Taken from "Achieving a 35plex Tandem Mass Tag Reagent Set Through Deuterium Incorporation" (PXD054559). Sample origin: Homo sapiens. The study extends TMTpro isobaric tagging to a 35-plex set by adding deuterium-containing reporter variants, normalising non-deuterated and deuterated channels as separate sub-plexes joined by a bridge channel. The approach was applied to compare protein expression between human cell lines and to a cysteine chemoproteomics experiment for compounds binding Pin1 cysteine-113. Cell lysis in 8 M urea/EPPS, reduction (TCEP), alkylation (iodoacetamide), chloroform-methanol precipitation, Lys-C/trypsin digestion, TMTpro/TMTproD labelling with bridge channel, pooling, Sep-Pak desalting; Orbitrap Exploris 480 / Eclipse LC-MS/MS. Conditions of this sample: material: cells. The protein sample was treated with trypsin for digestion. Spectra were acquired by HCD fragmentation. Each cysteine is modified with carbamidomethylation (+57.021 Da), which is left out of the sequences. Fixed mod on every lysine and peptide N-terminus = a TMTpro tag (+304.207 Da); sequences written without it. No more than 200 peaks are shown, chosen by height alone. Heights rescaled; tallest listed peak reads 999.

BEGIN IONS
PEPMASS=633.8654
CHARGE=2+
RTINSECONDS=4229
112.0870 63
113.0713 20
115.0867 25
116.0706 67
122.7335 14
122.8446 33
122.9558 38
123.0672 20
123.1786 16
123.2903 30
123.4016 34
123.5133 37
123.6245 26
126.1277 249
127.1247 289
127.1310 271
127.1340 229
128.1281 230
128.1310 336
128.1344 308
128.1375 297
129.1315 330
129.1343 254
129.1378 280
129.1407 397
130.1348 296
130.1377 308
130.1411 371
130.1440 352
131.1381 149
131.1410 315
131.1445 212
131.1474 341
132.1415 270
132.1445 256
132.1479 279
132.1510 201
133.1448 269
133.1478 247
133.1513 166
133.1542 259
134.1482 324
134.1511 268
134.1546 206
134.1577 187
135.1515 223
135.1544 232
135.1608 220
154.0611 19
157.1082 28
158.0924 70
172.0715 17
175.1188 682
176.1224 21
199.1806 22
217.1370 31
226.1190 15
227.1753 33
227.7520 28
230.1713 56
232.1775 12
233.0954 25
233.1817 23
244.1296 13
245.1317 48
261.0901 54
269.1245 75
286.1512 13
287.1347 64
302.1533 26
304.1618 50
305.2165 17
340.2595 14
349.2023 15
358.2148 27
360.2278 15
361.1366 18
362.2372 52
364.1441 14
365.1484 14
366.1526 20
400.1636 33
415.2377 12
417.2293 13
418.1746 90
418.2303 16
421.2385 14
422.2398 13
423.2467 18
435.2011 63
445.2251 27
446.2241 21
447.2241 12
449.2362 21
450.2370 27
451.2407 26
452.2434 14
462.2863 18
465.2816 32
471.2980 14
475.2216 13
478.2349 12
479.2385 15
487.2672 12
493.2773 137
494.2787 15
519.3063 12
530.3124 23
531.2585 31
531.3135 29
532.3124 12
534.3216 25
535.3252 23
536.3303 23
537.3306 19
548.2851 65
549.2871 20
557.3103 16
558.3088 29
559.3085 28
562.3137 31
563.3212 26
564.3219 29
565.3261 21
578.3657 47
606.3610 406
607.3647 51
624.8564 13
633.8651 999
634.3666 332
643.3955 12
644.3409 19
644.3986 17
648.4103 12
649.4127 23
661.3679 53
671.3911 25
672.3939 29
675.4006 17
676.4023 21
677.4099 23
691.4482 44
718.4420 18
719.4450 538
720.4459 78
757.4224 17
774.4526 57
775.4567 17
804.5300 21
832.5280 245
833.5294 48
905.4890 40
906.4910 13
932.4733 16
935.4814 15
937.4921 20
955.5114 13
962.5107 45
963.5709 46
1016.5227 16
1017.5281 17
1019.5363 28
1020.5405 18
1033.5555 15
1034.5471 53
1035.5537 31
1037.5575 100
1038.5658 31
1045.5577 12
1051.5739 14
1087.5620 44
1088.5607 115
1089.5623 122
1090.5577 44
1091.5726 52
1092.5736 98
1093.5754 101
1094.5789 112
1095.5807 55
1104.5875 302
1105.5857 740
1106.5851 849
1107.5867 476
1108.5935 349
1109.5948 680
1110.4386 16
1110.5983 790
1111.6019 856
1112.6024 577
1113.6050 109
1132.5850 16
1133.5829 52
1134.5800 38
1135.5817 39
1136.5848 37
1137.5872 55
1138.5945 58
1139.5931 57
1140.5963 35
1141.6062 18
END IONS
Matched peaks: {"633.8651": "p 2+", "175.1188": "y1", "719.4450": "b4", "606.3610": "b3", "129.1407": "tag reporter", "130.1411": "tag reporter", "130.1440": "tag reporter", "131.1474": "tag reporter", "128.1310": "tag reporter", "634.3666": "p 2+ 13C", "129.1315": "tag reporter", "134.1482": "tag reporter", "131.1410": "tag reporter", "128.1344": "tag reporter", "130.1377": "tag reporter", "128.1375": "tag reporter", "130.1348": "tag reporter", "127.1247": "tag reporter", "129.1378": "tag reporter", "132.1479": "tag reporter", "127.1310": "tag reporter", "132.1415": "tag reporter", "133.1448": "tag reporter", "134.1511": "tag reporter", "133.1542": "tag reporter", "132.1445": "tag reporter", "129.1343": "tag reporter", "126.1277": "tag reporter", "133.1478": "tag reporter", "832.5280": "b5", "135.1544": "tag reporter", "128.1281": "tag reporter", "127.1340": "tag reporter", "135.1515": "tag reporter", "135.1608": "tag reporter", "131.1445": "tag reporter", "134.1546": "tag reporter", "132.1510": "tag reporter", "134.1577": "tag reporter", "133.1513": "tag reporter", "131.1381": "tag reporter", "493.2773": "b2", "418.1746": "y3-NH3", "720.4459": "b4 13C", "158.0924": "y1-NH3", "548.2851": "y4", "287.1347": "y2-NH3", "112.0870": "Imm-R-NH3", "435.2011": "y3", "774.4526": "y6", "661.3679": "y5", "362.2372": "b1", "607.3647": "b3 13C", "304.1618": "y2", "833.5294": "b5 13C", "578.3657": "a3", "963.5709": "b6", "691.4482": "a4", "905.4890": "y7", "465.2816": "a2", "531.2585": "y4-NH3", "157.1082": "y1-H2O", "358.2148": "internal MLL", "176.1224": "y1 13C", "804.5300": "a5", "549.2871": "y4 13C", "644.3409": "y5-NH3", "305.2165": "tag ion", "775.4567": "y6 13C", "757.4224": "y6-NH3", "494.2787": "b2 13C", "340.2595": "internal LLL", "471.2980": "internal MLLL", "286.1512": "y2-H2O", "906.4910": "y7 13C", "624.8564": "p-H2O 2+"}
Putative IDs:
  GMLLLMER 0.99
PTMs: only the fixed ones
Calculated mass: 1265.7160 Da
Backbone bonds with an ion: 7 of 7
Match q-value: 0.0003
Order not shown by the fragments: none